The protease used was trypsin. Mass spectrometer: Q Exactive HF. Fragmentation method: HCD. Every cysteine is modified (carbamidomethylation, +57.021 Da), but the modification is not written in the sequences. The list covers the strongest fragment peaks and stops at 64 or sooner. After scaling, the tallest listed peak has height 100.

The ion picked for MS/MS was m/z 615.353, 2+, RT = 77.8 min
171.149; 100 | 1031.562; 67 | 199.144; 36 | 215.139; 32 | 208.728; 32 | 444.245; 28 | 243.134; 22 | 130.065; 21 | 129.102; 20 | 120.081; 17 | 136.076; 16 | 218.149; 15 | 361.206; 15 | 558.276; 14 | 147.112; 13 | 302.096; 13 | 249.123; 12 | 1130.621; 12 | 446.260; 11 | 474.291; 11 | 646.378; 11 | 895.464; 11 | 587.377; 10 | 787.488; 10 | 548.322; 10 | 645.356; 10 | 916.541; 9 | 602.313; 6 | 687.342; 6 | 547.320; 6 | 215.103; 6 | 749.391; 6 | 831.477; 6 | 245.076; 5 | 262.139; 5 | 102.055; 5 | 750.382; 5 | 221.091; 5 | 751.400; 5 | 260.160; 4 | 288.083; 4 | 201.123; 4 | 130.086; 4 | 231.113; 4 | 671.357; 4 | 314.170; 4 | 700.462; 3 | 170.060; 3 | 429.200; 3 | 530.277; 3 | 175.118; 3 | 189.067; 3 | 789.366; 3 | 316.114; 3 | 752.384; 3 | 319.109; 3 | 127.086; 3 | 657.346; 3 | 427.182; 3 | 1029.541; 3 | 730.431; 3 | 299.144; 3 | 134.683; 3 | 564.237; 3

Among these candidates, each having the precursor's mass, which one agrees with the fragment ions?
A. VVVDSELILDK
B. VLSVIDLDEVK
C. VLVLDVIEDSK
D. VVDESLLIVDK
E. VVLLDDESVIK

D, i.e. VVDESLLIVDK.

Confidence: near certain
Assigned peaks:
mz,ion
102.055,immonium E
129.102,y1-H2O
130.086,y1-NH3
147.112,y1
171.149,a2
199.144,b2
201.123,internal-SL
215.103,internal-VD
245.076,internal-DE
262.139,y2
314.170,b3
361.206,y3
474.291,y4
587.377,y5
700.462,y6
787.488,y7
916.541,y8
1031.562,y9
1130.621,y10